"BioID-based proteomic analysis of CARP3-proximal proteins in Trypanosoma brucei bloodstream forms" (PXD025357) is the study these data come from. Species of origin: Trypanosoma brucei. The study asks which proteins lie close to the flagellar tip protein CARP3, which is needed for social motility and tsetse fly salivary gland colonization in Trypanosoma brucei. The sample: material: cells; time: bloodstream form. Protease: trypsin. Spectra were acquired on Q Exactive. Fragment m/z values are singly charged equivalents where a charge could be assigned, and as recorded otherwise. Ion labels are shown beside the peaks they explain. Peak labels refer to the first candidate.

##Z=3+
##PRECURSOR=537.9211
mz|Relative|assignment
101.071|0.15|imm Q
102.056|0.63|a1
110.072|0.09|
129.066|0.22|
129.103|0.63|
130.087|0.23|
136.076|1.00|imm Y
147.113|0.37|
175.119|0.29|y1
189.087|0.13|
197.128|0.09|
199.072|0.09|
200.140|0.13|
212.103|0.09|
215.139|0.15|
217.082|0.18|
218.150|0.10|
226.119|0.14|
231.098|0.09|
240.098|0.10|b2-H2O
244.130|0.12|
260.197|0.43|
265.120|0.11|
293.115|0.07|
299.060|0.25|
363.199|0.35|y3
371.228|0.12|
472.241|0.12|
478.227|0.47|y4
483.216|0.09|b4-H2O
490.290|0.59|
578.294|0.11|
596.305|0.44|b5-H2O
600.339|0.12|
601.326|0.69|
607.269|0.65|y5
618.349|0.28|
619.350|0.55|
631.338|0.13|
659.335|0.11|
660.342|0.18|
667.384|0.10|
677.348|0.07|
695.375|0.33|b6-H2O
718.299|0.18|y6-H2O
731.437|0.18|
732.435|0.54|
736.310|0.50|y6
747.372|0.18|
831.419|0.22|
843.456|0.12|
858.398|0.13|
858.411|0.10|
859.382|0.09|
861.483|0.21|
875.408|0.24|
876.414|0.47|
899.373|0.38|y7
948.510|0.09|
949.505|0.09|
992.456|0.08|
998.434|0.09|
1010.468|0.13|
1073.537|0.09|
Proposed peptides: {"EQDKIVYEEDSTR": "very strong, 99%"}
PTMs: none
Calculated mass: 1610.7424 Da
Error: -0.6 ppm
Matched intensity: 36%
Protein: Uncharacterized protein (Tb04.1D20.520, Q57Y08)
Species: Trypanosoma brucei
Precursor neutral mass: 1610.741 Da